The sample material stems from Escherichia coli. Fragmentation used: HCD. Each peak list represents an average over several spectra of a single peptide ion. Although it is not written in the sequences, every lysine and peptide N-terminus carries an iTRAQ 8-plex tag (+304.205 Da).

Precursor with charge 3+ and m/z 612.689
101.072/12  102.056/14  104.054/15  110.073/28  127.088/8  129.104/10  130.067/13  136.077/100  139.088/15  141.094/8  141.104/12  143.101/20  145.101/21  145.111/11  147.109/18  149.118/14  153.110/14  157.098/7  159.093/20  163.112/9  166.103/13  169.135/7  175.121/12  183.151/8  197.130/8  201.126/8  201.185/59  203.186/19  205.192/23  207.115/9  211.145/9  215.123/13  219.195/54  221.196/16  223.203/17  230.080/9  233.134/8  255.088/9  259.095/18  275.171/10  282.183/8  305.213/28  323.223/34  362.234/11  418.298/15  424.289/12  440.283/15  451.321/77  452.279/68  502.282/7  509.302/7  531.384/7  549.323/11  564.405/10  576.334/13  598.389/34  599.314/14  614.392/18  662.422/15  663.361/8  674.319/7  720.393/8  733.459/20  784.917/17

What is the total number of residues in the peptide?
A total of 10 residues.

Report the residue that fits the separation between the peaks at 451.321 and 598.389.
They sit 147.068 apart, and that matches phenylalanine (F) (residue mass 147.068).

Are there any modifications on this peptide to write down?
Negative.

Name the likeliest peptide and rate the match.
FPLAYNDLFK
How sure: very strong

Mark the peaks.
136.077 -> immonium Y; 282.183 -> internal-PLA; 305.213 -> intact tag; 424.289 -> a1; 451.321 -> y1; 452.279 -> b1; 598.389 -> y2; 662.422 -> b3; 674.319 -> internal-PLAYND; 733.459 -> b4

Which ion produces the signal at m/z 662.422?
The ion b3 gives the peak at m/z 662.422; it corresponds to the first 3 residues (FPL), charge 1+.